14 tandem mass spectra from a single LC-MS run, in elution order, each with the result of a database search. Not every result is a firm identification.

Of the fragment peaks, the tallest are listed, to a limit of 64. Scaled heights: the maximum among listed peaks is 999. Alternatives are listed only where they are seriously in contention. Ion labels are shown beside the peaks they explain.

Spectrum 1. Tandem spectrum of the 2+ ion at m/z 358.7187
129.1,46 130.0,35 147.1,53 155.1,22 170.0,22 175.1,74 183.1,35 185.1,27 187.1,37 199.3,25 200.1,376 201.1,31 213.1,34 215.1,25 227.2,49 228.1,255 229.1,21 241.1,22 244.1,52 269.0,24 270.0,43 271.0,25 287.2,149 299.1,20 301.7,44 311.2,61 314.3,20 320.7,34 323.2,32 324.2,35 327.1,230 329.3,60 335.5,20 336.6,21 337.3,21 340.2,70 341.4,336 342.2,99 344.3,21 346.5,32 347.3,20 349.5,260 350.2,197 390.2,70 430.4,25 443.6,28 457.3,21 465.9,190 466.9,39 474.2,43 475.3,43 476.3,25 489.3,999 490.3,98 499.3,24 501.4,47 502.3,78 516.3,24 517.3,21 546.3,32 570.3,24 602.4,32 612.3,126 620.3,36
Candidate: unassigned
Precursor neutral mass: 715.423 Da

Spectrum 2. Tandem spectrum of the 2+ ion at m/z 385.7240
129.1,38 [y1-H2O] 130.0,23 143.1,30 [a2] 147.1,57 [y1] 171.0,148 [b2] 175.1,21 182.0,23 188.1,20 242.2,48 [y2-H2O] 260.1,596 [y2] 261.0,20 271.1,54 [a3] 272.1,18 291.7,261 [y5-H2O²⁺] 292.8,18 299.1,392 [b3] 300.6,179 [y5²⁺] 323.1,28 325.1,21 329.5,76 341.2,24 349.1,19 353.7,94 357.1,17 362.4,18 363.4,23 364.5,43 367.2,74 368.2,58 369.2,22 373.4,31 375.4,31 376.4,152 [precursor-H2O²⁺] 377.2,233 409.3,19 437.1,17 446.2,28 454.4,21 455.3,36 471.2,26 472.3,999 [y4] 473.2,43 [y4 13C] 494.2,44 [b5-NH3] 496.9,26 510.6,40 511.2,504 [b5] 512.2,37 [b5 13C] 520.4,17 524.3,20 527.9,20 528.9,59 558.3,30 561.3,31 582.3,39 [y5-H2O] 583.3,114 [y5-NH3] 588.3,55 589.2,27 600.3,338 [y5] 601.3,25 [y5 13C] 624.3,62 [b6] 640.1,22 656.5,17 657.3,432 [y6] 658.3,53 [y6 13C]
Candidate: LGQPDIK (95%)
Modifications: none | Elemental formula: C34H59N9O11 | Calculated mass: 769.4334 Da | From protein: POU domain protein (POU3F2, A0A4X1VGK5) | Position in protein: 98-104 | Species: Sus scrofa | Precursor neutral mass: 769.433 Da

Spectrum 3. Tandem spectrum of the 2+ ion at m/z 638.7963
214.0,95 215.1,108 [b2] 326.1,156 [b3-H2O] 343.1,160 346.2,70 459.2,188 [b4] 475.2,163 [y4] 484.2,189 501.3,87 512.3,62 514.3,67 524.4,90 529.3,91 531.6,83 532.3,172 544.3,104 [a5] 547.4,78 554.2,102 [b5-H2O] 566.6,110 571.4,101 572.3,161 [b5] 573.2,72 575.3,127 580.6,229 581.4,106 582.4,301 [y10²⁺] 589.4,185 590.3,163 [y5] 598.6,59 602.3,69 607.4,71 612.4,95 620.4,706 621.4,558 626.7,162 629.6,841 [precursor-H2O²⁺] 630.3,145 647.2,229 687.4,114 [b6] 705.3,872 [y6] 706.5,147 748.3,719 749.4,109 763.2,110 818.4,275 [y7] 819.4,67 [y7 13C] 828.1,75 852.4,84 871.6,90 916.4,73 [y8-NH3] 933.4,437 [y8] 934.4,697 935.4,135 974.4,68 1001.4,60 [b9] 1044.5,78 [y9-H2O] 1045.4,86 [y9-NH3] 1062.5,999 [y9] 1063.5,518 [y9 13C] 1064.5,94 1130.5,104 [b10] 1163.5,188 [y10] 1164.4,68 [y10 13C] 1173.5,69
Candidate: ITEDIDDAQEK (99%)
Modifications: none | Elemental formula: C52H85N13O24 | Calculated mass: 1275.5830 Da | Precursor neutral mass: 1275.578 Da

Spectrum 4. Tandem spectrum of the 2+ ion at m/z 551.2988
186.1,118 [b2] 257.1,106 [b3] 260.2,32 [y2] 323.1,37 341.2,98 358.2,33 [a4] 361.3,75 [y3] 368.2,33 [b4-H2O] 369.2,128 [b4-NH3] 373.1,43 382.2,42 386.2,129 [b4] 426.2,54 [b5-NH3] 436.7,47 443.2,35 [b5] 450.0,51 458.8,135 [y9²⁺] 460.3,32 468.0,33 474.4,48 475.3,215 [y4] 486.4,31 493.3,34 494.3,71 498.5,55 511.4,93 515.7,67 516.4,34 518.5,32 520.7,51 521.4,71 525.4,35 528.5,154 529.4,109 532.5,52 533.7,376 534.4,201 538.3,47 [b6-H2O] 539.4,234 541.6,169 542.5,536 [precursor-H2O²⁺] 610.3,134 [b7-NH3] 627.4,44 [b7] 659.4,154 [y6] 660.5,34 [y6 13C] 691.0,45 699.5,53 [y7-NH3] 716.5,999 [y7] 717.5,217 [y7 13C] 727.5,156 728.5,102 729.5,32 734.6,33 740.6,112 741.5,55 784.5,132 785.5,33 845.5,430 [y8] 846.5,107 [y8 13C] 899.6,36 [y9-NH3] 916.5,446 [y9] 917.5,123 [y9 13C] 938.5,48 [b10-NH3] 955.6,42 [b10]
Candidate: ANAEGLANTLK (99%)
Modifications: none | Elemental formula: C46H80N14O17 | Calculated mass: 1100.5826 Da | Precursor neutral mass: 1100.583 Da

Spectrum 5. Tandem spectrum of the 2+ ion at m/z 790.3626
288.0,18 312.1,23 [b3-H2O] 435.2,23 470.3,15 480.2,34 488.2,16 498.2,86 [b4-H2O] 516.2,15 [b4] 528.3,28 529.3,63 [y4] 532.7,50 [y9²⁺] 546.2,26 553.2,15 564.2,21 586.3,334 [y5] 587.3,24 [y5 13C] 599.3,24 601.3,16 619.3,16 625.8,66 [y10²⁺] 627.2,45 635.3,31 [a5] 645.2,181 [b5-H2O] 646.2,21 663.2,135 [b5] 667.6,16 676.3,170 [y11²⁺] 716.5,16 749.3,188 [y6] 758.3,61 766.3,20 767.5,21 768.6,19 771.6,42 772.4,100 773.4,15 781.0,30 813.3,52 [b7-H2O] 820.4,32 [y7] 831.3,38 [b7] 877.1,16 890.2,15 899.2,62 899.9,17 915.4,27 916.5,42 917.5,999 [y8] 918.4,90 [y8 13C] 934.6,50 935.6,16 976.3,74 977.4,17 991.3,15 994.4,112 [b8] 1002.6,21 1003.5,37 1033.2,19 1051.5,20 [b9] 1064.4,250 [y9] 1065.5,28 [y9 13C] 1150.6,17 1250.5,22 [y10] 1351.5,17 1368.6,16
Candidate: EVTWM[+15.9949]PAYGPEQR (99%)
Modifications: oxidation on M5 | Elemental formula: C70H102N18O22S | Calculated mass: 1578.7137 Da | Precursor neutral mass: 1578.711 Da

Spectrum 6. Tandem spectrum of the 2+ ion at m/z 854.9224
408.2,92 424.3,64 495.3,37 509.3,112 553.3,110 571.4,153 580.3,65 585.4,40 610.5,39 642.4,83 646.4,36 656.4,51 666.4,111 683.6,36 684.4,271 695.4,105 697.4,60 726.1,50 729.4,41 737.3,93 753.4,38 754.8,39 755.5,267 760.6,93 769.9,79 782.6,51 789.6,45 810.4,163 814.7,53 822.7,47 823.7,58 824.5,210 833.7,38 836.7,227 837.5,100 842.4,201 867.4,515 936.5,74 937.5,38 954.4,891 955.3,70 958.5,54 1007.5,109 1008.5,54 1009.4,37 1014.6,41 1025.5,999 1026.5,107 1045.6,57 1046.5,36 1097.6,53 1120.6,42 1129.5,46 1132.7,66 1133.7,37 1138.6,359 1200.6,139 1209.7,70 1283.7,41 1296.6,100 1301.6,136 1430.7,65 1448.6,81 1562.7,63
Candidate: no peptide assigned
Precursor neutral mass: 1707.830 Da

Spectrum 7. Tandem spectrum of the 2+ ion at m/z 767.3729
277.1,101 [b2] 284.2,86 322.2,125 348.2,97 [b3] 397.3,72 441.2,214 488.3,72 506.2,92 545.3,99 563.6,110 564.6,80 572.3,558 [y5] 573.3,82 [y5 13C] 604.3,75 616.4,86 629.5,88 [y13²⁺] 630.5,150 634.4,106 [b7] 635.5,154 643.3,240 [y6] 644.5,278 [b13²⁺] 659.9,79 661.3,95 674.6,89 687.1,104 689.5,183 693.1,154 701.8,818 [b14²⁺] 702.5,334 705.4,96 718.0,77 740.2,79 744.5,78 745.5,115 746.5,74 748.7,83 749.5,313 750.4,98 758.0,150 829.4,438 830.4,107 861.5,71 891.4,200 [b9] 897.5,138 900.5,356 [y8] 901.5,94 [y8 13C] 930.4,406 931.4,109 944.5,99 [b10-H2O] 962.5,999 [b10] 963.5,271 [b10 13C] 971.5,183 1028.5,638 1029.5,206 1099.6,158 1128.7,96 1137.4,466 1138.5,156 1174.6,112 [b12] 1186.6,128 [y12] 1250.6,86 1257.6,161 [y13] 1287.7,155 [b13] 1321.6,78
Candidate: FEAAAGSEKAPDLDI (85%)
Modifications: none | Elemental formula: C67H104N16O25 | Calculated mass: 1532.7359 Da | Precursor neutral mass: 1532.731 Da

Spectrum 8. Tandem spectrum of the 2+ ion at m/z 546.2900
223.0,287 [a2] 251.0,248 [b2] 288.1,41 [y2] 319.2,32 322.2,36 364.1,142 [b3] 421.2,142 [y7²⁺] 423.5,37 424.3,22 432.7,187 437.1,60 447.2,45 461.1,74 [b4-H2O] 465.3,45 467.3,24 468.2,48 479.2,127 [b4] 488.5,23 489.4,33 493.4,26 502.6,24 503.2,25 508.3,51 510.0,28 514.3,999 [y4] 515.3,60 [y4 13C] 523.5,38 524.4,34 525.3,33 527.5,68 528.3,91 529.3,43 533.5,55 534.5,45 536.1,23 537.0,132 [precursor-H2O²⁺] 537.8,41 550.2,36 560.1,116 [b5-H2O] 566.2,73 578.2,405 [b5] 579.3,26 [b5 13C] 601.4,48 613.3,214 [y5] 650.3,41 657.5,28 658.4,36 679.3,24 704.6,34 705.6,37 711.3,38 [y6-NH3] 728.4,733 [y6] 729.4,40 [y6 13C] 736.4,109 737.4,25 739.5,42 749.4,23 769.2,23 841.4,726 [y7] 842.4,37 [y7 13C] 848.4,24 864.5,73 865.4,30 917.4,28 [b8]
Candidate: SYIDVPELR (98%)
Modifications: none | Elemental formula: C49H78N12O16 | Calculated mass: 1090.5659 Da | Precursor neutral mass: 1090.565 Da

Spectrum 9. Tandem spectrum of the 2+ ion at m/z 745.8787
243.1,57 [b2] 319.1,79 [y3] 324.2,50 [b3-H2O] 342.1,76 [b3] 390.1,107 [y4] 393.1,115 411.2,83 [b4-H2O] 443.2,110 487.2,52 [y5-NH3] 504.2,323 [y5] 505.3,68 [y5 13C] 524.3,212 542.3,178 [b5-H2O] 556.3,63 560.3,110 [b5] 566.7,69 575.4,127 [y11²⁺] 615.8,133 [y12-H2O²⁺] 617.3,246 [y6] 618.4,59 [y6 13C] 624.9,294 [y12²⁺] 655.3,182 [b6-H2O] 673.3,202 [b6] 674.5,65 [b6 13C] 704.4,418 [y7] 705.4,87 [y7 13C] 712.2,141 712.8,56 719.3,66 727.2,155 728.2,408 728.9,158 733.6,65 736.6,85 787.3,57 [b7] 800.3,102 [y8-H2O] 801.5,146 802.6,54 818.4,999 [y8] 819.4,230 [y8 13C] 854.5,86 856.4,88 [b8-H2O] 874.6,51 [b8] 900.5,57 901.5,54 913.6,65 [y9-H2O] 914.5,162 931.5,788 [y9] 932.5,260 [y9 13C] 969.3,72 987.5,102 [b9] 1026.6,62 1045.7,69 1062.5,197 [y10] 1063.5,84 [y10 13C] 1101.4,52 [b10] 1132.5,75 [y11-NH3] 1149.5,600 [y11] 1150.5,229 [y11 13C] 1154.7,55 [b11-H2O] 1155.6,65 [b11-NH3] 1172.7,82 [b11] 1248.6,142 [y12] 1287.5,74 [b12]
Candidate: ELVSMLNSLNADGK (99%)
Modifications: none | Elemental formula: C62H107N17O23S | Calculated mass: 1489.7446 Da | Precursor neutral mass: 1489.743 Da

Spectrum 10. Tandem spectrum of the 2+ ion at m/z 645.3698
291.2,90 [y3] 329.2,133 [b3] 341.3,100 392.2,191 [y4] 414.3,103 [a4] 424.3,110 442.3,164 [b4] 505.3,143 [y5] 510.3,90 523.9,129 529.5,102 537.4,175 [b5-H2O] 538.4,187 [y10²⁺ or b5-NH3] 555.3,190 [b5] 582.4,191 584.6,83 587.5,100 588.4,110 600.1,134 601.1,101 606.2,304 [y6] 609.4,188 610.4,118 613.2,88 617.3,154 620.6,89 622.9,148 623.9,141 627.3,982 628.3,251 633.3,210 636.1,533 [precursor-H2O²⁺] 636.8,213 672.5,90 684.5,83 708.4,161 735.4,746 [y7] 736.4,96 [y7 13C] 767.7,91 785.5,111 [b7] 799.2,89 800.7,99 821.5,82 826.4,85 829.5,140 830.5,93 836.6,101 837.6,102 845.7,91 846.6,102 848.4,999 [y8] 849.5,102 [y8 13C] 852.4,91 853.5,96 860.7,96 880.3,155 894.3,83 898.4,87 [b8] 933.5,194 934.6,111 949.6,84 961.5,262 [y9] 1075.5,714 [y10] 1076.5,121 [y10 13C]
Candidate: TLNLLETITSGK (99%)
Modifications: none | Elemental formula: C56H100N14O20 | Calculated mass: 1288.7238 Da | Precursor neutral mass: 1288.725 Da

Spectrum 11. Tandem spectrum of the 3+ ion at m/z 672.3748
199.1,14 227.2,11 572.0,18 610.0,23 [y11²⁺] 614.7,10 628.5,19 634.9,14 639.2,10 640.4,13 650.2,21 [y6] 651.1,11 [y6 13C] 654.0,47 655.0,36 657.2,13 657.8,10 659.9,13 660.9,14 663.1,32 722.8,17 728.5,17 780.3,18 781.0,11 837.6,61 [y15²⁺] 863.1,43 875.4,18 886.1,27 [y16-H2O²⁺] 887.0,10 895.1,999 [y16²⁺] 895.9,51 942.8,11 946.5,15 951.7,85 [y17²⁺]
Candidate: LIDNDLIVLDKLTM[+15.9949]SAPK (90%)
Modifications: oxidation on M14 | Elemental formula: C89H155N21O29S | Calculated mass: 2014.1020 Da | Precursor neutral mass: 2014.103 Da

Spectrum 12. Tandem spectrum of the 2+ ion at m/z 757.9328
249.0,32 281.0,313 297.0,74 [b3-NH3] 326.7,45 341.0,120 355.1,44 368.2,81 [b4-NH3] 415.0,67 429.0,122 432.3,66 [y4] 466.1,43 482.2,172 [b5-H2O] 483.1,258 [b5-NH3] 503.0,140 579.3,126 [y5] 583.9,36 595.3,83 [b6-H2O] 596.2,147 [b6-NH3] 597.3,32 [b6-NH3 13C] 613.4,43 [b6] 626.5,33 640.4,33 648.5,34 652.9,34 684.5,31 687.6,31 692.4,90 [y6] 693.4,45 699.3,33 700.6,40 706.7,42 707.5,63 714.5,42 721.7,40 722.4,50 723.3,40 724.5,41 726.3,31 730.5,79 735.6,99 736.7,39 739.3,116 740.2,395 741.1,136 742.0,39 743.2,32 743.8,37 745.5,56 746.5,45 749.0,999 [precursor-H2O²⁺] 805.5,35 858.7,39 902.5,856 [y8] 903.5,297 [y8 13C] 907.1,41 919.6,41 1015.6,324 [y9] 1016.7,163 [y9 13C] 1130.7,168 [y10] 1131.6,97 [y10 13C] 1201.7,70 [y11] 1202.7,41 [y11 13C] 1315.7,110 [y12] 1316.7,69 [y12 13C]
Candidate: QANADLPIIFLTAK (50%) or QANADIPIIFLTAK (50%)
Precursor neutral mass: 1513.851 Da

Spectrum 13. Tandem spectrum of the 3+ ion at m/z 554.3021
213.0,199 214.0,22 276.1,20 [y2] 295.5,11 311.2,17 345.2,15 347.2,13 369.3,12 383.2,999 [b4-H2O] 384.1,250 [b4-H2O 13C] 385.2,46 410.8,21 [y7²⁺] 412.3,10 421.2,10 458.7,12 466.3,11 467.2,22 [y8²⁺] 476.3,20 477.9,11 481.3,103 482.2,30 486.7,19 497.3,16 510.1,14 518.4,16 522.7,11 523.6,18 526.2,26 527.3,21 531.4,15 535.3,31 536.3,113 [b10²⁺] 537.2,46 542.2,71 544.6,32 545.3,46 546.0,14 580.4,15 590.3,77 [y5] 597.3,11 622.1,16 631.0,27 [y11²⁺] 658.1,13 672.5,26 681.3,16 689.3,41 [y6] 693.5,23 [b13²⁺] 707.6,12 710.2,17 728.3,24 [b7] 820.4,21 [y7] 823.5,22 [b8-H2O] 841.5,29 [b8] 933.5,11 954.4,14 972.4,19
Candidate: EAVTTLLLMVNEATR (99%)
Modifications: none | Elemental formula: C71H125N19O24S | Calculated mass: 1659.8866 Da | Precursor neutral mass: 1659.884 Da

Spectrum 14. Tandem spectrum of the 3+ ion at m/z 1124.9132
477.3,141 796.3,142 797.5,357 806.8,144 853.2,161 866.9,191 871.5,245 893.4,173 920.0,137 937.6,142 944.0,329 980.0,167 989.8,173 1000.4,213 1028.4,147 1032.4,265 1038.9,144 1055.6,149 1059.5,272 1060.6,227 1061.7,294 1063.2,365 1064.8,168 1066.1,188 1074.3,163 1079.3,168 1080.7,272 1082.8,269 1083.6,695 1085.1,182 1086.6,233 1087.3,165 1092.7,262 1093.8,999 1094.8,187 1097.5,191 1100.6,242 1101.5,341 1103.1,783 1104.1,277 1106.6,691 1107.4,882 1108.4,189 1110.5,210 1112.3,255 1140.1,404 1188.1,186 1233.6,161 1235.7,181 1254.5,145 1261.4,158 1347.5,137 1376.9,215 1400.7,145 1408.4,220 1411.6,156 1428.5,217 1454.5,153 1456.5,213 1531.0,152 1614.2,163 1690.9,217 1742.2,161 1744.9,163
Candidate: unassigned
Precursor neutral mass: 3371.718 Da

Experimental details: Proteolysis was carried out with trypsin. Acquired on LTQ Orbitrap Velos with CID. The fragment scans are low resolution (about ±0.5 m/z).